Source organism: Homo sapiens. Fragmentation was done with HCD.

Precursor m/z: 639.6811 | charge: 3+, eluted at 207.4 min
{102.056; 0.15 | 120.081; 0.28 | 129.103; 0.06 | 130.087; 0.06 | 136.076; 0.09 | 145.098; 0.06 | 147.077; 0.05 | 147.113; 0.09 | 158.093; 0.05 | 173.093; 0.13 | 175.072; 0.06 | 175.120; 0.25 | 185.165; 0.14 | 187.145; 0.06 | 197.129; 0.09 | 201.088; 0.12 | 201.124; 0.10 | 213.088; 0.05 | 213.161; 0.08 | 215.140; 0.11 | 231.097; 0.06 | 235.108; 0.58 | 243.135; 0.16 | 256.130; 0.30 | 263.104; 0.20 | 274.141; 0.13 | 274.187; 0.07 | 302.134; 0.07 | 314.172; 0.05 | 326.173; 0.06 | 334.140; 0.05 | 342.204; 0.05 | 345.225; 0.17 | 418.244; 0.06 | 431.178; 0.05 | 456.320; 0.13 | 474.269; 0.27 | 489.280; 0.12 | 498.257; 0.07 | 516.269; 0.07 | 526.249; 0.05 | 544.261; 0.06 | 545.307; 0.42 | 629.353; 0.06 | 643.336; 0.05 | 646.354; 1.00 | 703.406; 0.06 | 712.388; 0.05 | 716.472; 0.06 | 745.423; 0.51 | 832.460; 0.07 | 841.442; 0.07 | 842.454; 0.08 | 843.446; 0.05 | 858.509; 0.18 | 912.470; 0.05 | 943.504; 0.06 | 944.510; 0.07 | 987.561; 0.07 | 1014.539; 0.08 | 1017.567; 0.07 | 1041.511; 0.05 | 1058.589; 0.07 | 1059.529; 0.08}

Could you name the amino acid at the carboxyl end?
The residue is arginine (R).

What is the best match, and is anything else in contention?
SSVLELTEAELVTAEAVR
Confidence: firm, 99%
Competing matches: none found

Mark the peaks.
immonium E at 102.056, TA-28 internal at 145.098, a2 at 147.077, y1-17 at 158.093, TA internal at 173.093, b2 at 175.072, y1 at 175.120, VL-28 internal at 185.165, LT-28 internal at 187.145, LT-18 internal at 197.129, EA internal at 201.088, VT internal at 201.124, TE-18 internal at 213.088, VL internal at 213.161, LT internal at 215.140, TE internal at 231.097, LE internal at 243.135, b3-18 at 256.130, b3 at 274.141, y2 at 274.187, TEA internal at 302.134, AEL internal at 314.172, VLE internal at 342.204, y3 at 345.225, TEAE internal at 431.178, y4 at 474.269, b5-18 at 498.257, b5 at 516.269, y5 at 545.307, b6 at 629.353, y6 at 646.354, b7-18 at 712.388, y7 at 745.423, b8-18 at 841.442, y8 at 858.509, b9-18 at 912.470, b10-18 at 1041.511, y10 at 1058.589, b10 at 1059.529